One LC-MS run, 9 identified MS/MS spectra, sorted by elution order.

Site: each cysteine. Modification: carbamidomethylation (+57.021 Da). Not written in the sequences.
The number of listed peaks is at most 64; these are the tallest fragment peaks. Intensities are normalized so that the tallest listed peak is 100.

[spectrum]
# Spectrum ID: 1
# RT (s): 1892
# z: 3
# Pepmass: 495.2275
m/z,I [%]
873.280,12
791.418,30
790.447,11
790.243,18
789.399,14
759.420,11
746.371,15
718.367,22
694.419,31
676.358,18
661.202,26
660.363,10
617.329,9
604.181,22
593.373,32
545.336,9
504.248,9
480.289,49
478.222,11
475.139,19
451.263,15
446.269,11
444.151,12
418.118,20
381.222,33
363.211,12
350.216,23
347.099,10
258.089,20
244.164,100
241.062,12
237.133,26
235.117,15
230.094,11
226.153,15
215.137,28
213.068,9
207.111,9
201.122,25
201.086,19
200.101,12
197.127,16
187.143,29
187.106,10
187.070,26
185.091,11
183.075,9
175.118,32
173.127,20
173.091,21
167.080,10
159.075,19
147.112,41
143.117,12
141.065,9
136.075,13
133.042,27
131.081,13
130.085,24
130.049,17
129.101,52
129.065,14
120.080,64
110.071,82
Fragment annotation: imm(H) (110.07), y1-H2O (129.10), y1-NH3 (130.09), a1 (133.04), y1 (147.11), internal GE-CO (159.08), internal GE (187.07), internal TL-CO (187.14), internal TL-H2O (197.13), internal TL (215.14), y2-H2O (226.15), a2 (230.09), internal HP (235.12), internal VH (237.13), y2 (244.16), b2 (258.09), internal CGE (347.10), internal LVH (350.22), y3-H2O (363.21), y3 (381.22), b3 (418.12), internal PCGE (444.15), internal TLVH (451.26), b4 (475.14), y4 (480.29), y5 (593.37), b5 (604.18), b6 (661.20), y6 (694.42), b7 (790.24), b8-H2O (873.28)
Suggested sequence: CPCGEGETLVHPK [95%]
Calculated mass: 1482.6595 Da
Mass error: +0.8 ppm
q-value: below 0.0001
Source protein: VWFD domain-containing protein (A0A671WTC0)
Residues the ladder does not order: C1-P2

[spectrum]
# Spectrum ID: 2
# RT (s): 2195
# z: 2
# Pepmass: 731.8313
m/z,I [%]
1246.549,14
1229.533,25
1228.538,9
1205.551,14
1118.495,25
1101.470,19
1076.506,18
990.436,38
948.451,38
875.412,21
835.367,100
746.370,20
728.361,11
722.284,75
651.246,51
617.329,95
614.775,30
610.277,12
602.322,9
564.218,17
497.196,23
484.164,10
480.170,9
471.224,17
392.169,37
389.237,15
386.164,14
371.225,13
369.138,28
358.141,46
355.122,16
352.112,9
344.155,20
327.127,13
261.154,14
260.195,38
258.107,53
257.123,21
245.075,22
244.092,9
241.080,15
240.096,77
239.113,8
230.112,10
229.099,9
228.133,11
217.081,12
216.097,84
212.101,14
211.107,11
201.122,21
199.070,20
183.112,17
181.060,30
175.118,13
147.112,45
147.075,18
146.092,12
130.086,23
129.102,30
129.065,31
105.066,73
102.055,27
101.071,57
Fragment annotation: imm(Q) (101.07), a1 (102.06), y1 (175.12), a2 (230.11), b2-H2O (240.10), b2-NH3 (241.08), b2 (258.11), b3-H2O (369.14), internal QEQ (386.16), y3 (392.17), b4-H2O (497.20), y5 (564.22), b5-H2O (610.28), y6 (651.25), y7 (722.28), y8 (835.37), y9 (948.45), y10 (1076.51), y11 (1205.55)
Suggested sequence: EQEQILASGDCGR [99%]
Calculated mass: 1461.6518 Da
Mass error: -2.6 ppm
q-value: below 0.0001
Source protein: Spectrin beta chain (SPTBN2, A0A671YL46)
Residues the ladder does not order: E1-Q2, G9-D10, C11-G12
Probably co-isolated: SQQQDEEPMEIK (2+, m/z 731.33): y1 (147.11), b2 (216.10), y2 (260.20), b3 (344.16), y3 (389.24), y5 (617.33), y6 (746.37), y7 (875.41), y8 (990.44), y9 (1118.50), y10 (1246.55)

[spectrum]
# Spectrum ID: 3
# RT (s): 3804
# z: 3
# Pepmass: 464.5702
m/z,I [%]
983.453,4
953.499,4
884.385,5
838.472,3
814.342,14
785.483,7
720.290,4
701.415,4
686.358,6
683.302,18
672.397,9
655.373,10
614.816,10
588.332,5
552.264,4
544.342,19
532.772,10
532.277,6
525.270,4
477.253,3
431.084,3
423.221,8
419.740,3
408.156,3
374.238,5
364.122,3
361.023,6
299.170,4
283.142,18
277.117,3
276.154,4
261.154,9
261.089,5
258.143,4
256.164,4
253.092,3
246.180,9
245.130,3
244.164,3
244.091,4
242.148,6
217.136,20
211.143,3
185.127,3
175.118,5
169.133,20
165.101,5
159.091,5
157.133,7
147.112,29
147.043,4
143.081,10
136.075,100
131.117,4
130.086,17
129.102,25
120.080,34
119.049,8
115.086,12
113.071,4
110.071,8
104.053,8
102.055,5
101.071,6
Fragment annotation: imm(Q) (101.07), imm(E) (102.06), imm(H) (110.07), imm(F) (120.08), y1-H2O (129.10), y1-NH3 (130.09), imm(Y) (136.08), y1 (147.11), internal QD (244.09), y2 (246.18), internal DH (253.09), a2 (283.14), y7^2 (419.74), y8^2 (477.25), y9-H2O^2 (532.28), y9-NH3^2 (532.77), y5 (588.33), y10^2 (614.82), y6 (701.42), y7 (838.47), y8 (953.50)
Suggested sequence: YFQDHINEVVK [99%]
Calculated mass: 1390.6881 Da
Mass error: +0.5 ppm
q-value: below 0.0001
Source protein: IQ motif containing GTPase activating protein 1 (IQGAP1, A0A671W1W4)
Residues the ladder does not order: F2-Q3, N7-V9
Probably co-isolated: AALQGLLNK (2+, m/z 464.28): b2 (143.08), b3 (256.16), y2 (261.15), y3 (374.24), y5 (544.34), y6 (672.40), y7 (785.48)

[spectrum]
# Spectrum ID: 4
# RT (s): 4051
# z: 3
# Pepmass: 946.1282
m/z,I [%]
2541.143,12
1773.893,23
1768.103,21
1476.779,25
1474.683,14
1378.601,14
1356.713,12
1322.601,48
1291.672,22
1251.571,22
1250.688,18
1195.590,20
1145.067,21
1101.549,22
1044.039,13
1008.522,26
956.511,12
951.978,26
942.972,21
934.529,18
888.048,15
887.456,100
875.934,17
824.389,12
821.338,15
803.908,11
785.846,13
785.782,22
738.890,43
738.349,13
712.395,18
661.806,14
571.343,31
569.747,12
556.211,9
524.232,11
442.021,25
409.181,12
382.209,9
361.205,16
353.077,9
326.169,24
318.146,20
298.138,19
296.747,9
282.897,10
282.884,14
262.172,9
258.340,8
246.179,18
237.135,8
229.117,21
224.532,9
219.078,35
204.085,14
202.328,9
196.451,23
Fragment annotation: b2 (219.08), internal VE (229.12), internal EPA (298.14), b3 (318.15), internal PAEPE (524.23), y7 (712.40), y14^2 (738.89), b8 (821.34), y17^2 (887.46), y18-H2O^2 (942.97), y18^2 (951.98), y19^2 (1008.52), y20^2 (1044.04), y21^2 (1101.55), y22^2 (1145.07), y23^2 (1195.59), y12 (1250.69), y14 (1476.78), y17 (1773.89)
Suggested sequence: SMVETSDALEPAEPEPSRPTPPTAAQK [90%]
Calculated mass: 2835.3597 Da
Mass error: +1.1 ppm
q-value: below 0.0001
Source protein: SECIS binding protein 2 like (SECISBP2L, A0A671TXW2)
Residues the ladder does not order: S1-M2, P11-E13, P14-E15, P16-T20, P21-K27
Probably co-isolated: AAHEAGHYTAEIAPIDVK (2+, m/z 946.98): y2 (246.18), y3 (361.21), b4 (409.18), y5 (571.34), b12 (1251.57), b13 (1322.60), y12 (1356.71)

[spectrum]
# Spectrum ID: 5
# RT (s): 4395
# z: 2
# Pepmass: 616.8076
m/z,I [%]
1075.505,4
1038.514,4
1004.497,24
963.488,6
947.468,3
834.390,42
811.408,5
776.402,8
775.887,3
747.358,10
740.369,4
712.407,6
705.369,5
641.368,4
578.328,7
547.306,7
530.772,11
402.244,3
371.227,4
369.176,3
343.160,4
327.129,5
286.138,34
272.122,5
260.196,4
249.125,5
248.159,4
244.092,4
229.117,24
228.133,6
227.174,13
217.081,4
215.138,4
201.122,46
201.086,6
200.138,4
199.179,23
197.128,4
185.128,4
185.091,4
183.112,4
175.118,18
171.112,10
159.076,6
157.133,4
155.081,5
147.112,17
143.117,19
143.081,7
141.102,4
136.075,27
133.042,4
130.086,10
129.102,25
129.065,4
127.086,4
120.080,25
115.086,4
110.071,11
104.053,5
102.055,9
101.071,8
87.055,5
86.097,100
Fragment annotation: imm(L/I) (86.10), imm(N) (87.06), imm(E) (102.06), internal LG-CO (143.12), internal LG (171.11), y1 (175.12), internal LN-CO (200.14), a2 (201.12), internal SE (217.08), internal LN (228.13), b2 (229.12), b3 (286.14), internal LGLS (371.23), y3 (402.24), y6 (747.36), y7 (834.39), y8 (947.47), y9 (1004.50)
Suggested sequence: DLGLSESELNR [99%]
Calculated mass: 1231.6044 Da
Mass error: -3.1 ppm
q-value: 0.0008
Source protein: Centrosomal protein 43 (cep43, A0A671TWP5)
Residues the ladder does not order: D1-L2, E6-E8, L9-N10

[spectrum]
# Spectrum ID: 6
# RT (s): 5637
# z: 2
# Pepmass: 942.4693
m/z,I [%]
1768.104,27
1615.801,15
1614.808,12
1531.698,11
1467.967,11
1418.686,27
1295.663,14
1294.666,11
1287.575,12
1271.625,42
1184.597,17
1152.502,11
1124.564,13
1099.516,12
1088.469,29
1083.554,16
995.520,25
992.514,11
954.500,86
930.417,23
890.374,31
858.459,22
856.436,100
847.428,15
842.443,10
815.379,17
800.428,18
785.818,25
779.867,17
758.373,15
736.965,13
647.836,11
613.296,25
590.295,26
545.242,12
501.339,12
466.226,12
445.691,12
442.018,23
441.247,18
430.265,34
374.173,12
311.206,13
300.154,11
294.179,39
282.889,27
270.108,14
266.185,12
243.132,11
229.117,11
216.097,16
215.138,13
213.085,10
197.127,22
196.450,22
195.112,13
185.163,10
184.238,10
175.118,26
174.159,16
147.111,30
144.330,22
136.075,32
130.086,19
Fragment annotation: y1-NH3 (130.09), y1 (147.11), b3 (270.11), internal PPV (294.18), y4 (430.27), internal PPVF (441.25), b5 (466.23), y5 (590.30), b6 (613.30), y7 (800.43), y16-H2O^2 (847.43), y16^2 (856.44), b9 (930.42), y9 (954.50), y10 (1083.55), y11 (1184.60), y12 (1271.63), y13 (1418.69), y15 (1614.81), y15+i (1615.80)
Suggested sequence: GDPPVFSTEPGPICPSVK [90%]
Calculated mass: 1882.9135 Da
Mass error: +5.6 ppm
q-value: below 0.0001
Residues the ladder does not order: G1-D2, P4-V5, P10-G11, P12-I13, P15-V17

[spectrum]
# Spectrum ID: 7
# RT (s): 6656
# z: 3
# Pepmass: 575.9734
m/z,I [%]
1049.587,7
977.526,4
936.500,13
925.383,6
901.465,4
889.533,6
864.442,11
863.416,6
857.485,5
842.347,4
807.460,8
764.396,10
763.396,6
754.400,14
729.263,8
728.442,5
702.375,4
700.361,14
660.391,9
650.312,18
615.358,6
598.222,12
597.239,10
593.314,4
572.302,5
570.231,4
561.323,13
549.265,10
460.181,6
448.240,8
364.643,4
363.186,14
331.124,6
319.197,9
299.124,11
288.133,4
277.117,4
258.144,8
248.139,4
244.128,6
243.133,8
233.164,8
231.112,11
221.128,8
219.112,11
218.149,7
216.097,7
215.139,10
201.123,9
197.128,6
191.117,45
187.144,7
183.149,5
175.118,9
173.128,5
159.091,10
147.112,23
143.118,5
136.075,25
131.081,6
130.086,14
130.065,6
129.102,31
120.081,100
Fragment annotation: imm(F) (120.08), y1-H2O (129.10), y1-NH3 (130.09), y1 (147.11), a2 (191.12), y2-NH3 (201.12), internal IE-CO (215.14), internal SQ (216.10), y2 (218.15), b2 (219.11), internal IE (243.13), internal DK (244.13), internal EF (277.12), b3-H2O (288.13), y3 (319.20), internal SQD (331.12), y4 (448.24), y5 (561.32), y6 (660.39), y12-NH3^2 (702.38), y13^2 (754.40), y7 (807.46), y8 (936.50), y9 (1049.59)
Suggested sequence: AFSQDKIEFVLETAK [99%]
Calculated mass: 1724.8985 Da
Mass error: -0.1 ppm
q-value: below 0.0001
Source protein: Cytosolic phospholipase A2 gamma-like (LOC115595921, A0A671V3E2)
Residues the ladder does not order: A1-F2, S3-K6
Probably co-isolated: QFSDHMLTITWSEK (3+, m/z 574.94): y3 (363.19), y4 (549.27), y5 (650.31), y6 (763.40), y7 (864.44), y8 (977.53)

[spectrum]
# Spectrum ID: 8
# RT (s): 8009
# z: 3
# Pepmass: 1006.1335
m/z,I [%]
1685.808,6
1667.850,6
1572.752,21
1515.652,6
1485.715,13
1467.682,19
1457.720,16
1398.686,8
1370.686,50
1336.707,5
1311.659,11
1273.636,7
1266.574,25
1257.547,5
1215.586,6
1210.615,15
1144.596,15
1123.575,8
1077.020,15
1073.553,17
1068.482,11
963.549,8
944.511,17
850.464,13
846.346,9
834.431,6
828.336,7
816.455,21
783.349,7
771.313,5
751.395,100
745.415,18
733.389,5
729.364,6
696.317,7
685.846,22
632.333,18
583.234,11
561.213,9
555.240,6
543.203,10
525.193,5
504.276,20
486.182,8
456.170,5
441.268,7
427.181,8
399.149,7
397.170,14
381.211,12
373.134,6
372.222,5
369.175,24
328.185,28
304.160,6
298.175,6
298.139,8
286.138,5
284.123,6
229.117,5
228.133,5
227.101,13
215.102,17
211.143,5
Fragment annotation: internal PGE (284.12), internal TSP (286.14), internal PEA (298.14), internal SPL (298.18), y2 (304.16), b4-H2O (373.13), internal PGED (399.15), internal PEAE (427.18), internal PGEDS (486.18), y4 (504.28), internal PEAEQ (555.24), b6-H2O (561.21), internal PGEDSP (583.23), y5 (632.33), y12^2 (685.85), y13^2 (729.36), y6 (745.42), y7 (816.46), y15^2 (834.43), b9-H2O (846.35), y8 (944.51), y9 (1073.55), y20^2 (1077.02), y10 (1144.60), y11 (1273.64), y12 (1370.69), y13 (1457.72), y15 (1667.85)
Suggested sequence: SDSTTSPTSPGEDSPLSPEAEQALQSLER [90%]
Calculated mass: 3015.3793 Da
Mass error: -0.2 ppm
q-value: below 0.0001
Source protein: Myosin, light chain kinase 5 (mylk5, A0A671XSJ6)
Residues the ladder does not order: S1-S9, P10-S14, P15-L16, S26-L27, E28-R29

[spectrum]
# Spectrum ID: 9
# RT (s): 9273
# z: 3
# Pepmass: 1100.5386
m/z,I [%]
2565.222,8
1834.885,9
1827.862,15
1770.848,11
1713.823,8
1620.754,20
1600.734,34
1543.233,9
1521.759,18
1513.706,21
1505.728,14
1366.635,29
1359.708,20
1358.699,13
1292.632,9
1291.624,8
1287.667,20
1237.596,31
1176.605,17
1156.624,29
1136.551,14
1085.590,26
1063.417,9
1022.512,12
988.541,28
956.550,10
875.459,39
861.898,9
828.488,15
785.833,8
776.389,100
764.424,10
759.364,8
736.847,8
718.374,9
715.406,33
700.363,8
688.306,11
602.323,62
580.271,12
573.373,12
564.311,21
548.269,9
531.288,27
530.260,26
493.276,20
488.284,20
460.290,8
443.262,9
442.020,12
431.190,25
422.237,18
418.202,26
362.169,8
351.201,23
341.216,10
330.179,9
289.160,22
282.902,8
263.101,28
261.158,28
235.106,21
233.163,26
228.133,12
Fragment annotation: internal VGA (228.13), a2 (235.11), b2 (263.10), internal LLN (341.22), b3 (362.17), b4-H2O (431.19), internal VPVF (443.26), b5-H2O (530.26), b5 (548.27), y4 (580.27), b7-H2O (700.36), b7 (718.37), y6-NH3 (759.36), y6 (776.39), y7 (875.46), y8 (988.54), y10 (1176.61), y11 (1291.62), y11+i (1292.63), y15 (1620.75)
Suggested sequence: DFVSVVAMGGNYLLNVGANSDGMIVPVFEER [90%]
Calculated mass: 3298.6002 Da
Mass error: -1.9 ppm
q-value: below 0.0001
Source protein: Alpha-L-fucosidase (FUCA1, A0A671U1Y4)
Residues the ladder does not order: D1-F2, S4-V5, V6-A7, M8-V16, G17-S20, G22-M23, P26-V27, F28-R31
Probably co-isolated: LFIGGLSFETNEESLAAAFGK (2+, m/z 1101.06): b2 (261.16), y3 (351.20), y4 (422.24), b5 (488.28), y5 (493.28), y6 (564.31), y8 (764.42), y10 (1022.51), y11 (1136.55), y12 (1237.60), y13 (1366.64), y14 (1513.71), y15 (1600.73), y16 (1713.82), y17 (1770.85), y18 (1827.86)

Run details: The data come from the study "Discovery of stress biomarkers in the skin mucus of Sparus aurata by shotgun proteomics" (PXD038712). The sample is from Sparus aurata. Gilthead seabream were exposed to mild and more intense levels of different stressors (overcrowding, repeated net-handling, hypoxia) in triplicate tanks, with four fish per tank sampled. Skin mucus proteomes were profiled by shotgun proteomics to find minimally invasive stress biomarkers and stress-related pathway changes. Sample details: material: skin mucus; treatment: repeated net-handling. Enzyme: trypsin. For these measurements the instrument was Q Exactive.